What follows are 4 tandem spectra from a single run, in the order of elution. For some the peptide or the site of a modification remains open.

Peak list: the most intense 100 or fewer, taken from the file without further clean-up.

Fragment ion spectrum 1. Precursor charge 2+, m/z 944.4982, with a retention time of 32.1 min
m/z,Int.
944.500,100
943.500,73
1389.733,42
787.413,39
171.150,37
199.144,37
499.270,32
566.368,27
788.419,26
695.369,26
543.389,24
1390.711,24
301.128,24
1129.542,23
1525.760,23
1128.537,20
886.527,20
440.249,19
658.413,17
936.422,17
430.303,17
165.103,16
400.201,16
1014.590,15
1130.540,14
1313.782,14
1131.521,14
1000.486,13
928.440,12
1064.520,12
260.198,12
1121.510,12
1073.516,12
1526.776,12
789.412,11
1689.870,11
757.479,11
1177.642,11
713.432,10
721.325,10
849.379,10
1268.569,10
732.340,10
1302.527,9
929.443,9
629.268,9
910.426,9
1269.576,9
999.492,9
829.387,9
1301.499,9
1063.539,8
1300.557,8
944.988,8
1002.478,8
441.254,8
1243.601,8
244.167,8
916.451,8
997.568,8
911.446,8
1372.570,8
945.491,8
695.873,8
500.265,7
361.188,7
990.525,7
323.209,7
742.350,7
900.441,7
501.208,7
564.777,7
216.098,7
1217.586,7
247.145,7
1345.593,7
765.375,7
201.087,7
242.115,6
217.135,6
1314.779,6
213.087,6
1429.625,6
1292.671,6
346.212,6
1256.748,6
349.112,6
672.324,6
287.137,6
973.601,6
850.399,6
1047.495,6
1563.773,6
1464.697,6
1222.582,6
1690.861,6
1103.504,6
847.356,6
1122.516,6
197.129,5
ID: VVFH(+15.99)PDYQEVDIGLIK, probability 90%
Interpreted peaks:
  944.500 parent++
  1389.733 y12
  171.150 a2
  199.144 b2
  499.270 b4
  695.369 y12++
  543.389 y5
  1525.760 y13-NH3
  886.527 y8
  658.413 y6
  430.303 y4
  400.201 int VFH(+15.99)
  1014.590 y9
  1131.521 b9
  260.198 y2
  1526.776 y13-NH3 isotope
  1689.870 y14
  757.479 y7
  1177.642 y10
  721.325 b12-NH3++
  1002.478 b8
  997.568 y9-NH3
  695.873 y12++ isotope
  1345.593 b11
  1292.671 y11
  346.212 b3
  1690.861 y14 isotope

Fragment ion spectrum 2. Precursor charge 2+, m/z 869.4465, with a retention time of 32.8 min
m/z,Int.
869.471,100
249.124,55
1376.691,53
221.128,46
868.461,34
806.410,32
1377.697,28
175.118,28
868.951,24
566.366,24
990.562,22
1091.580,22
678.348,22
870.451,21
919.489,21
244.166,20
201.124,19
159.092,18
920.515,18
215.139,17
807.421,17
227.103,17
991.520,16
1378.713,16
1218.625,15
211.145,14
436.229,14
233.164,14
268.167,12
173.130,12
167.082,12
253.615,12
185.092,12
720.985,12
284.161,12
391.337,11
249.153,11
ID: TFIGNNTAIQELFNR, probability 99%
Interpreted peaks:
  249.124 b2
  1376.691 y12
  221.128 a2
  806.410 y6
  1377.697 y12 isotope
  175.118 y1
  1091.580 y9
  678.348 y5
  919.489 y7
  1378.713 y12 2nd isotope
  436.229 y3

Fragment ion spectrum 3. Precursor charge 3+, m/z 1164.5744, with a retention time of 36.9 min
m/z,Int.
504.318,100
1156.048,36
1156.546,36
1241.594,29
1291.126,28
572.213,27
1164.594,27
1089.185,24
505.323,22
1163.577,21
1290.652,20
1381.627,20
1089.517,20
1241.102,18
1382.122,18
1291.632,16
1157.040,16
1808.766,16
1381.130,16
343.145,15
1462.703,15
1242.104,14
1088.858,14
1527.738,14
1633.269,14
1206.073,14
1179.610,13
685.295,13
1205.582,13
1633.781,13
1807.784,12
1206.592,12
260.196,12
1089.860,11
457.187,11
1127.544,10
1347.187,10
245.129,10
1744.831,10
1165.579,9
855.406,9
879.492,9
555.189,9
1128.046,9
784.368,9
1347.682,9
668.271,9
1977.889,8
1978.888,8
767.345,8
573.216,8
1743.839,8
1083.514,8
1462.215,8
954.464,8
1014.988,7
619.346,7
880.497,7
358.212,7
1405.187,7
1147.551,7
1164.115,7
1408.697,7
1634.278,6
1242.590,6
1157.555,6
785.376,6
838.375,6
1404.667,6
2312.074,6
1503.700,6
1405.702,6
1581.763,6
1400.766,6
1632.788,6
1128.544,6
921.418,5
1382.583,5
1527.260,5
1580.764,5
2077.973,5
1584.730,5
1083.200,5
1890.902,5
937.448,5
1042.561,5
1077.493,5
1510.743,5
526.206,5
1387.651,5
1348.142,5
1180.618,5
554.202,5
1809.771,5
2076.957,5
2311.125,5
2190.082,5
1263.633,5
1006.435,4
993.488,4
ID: LLPNMNDIVAVGPEHFYATNDHYFLDPFLK picked at isotope +1, probability 80%; LLPNMN(+0.98)DIVAVGPEHFYATNDHYFLDPFLK, probability 10%; LLPN(+0.98)MNDIVAVGPEHFYATNDHYFLDPFLK, probability 5%
Interpreted peaks, taking the likeliest candidate:
  504.318 y4
  1156.048 y19++
  1156.546 y19++ isotope
  1241.594 y21++ isotope
  572.213 int PNMND
  1089.185 y28+++ isotope
  505.323 y4 isotope
  1290.652 y22++
  1089.517 y28+++ 2nd isotope
  1241.102 y21++
  1157.040 y19++ 2nd isotope
  343.145 int PNM
  1242.104 y21++ 2nd isotope
  1088.858 y28+++
  1206.073 y20++ isotope
  1179.610 y9
  685.295 int PNMNDI
  1205.582 y20++
  260.196 y2
  1089.860 y28+++ 3rd isotope
  457.187 int PNMN
  1127.544 y18++
  1347.187 y23++
  245.129 int PF
  1744.831 y14 isotope
  879.492 y7
  1128.046 y18++ isotope
  1347.682 y23++ isotope
  573.216 int PNMND isotope
  1743.839 y14
  619.346 y5
  880.497 y7 isotope
  358.212 y6-NH3++
  1147.551 b21-H2O++
  1408.697 y11
  1404.667 y24++
  2312.074 b21
  1581.763 y13 isotope
  1632.788 y28++
  1128.544 y18++ 2nd isotope
  1527.260 y26++
  1580.764 y13
  1890.902 y15
  937.448 y15-NH3++
  1042.561 y8
  1180.618 y9 isotope
  2311.125 y19
  993.488 b9-NH3

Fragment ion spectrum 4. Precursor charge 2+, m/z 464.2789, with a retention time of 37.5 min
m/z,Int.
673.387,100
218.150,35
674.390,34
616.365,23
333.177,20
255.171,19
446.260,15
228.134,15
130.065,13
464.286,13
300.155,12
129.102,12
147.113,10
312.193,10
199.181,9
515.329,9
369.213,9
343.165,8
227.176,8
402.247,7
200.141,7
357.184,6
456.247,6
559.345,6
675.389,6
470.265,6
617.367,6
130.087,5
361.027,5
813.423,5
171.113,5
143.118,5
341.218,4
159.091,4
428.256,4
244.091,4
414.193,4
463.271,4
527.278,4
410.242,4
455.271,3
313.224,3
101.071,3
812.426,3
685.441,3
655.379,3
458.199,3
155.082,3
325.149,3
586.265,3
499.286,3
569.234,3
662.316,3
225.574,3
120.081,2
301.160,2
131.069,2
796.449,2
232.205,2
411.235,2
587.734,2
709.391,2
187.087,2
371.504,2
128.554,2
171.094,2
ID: (+27.99)-IIGGLLDAK, probability 80%
Interpreted peaks:
  673.387 y7
  218.150 y2
  674.390 y7 isotope
  616.365 y6
  333.177 y3
  255.171 b2
  446.260 y4
  228.134 int IGG
  300.155 int LDA
  129.102 y1-H2O
  147.113 y1
  312.193 b3
  369.213 b4
  227.176 a2
  200.141 y2-H2O
  559.345 y5
  675.389 y7 2nd isotope
  617.367 y6 isotope
  130.087 y1-NH3
  171.113 int IG
  143.118 int IG-CO
  341.218 a4
  428.256 y4-H2O
  455.271 parent-H2O++
  655.379 y7-H2O
  301.160 int LDA isotope

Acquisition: Enzyme: trypsin. Tandem mass spectra were obtained on Orbitrap Exploris 240 by means of HCD fragmentation.